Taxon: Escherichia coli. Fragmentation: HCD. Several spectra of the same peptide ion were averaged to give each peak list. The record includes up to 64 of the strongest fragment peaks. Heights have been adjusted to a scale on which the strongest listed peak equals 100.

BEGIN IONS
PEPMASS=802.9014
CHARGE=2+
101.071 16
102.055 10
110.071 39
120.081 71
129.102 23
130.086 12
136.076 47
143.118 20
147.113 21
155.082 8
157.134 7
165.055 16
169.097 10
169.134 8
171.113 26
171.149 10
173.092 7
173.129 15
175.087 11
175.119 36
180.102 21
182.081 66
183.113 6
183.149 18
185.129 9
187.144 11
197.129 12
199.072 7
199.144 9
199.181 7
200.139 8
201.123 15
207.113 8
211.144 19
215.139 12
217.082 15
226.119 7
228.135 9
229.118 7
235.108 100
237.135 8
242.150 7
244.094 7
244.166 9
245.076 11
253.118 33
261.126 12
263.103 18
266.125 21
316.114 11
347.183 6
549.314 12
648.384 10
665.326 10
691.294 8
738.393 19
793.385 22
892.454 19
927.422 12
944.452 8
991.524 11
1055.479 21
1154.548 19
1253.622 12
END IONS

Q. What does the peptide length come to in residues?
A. Number of residues: 14.

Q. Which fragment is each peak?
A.
- 182.081: y1 +Y
- 253.118: y2 +A
- 263.103: b2 +DF
- 691.294: b6
- 927.422: b8 +VH
- 1055.479: b9 +Q
- 1154.548: b10 +V
- 1253.622: b11 +V
- 235.108: a2
- 143.118: internal VA-CO
- 157.134: internal AL-CO
- 171.113: internal VA
- 171.149: internal VV-CO
- 185.129: internal AL
- 199.144: internal VV
- 200.139: internal QV-CO
- 217.082: internal N[Deamidated]E-CO
- 228.135: internal QV
- 237.135: internal VH
- 245.076: internal N[Deamidated]E
- 266.125: internal HQ
- 316.114: internal N[Deamidated]EA
- 101.071: immonium Q
- 102.055: immonium E
- 110.071: immonium H
- 120.081: immonium F
- 136.076: immonium Y

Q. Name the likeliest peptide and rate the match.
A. DFN[Deamidated]EALVHQVVVAY
P(correct): 0.99

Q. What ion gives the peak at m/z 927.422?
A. You are looking at b8 at m/z 927.422, which corresponds to the first 8 residues (DFNEALVH), charge 1+.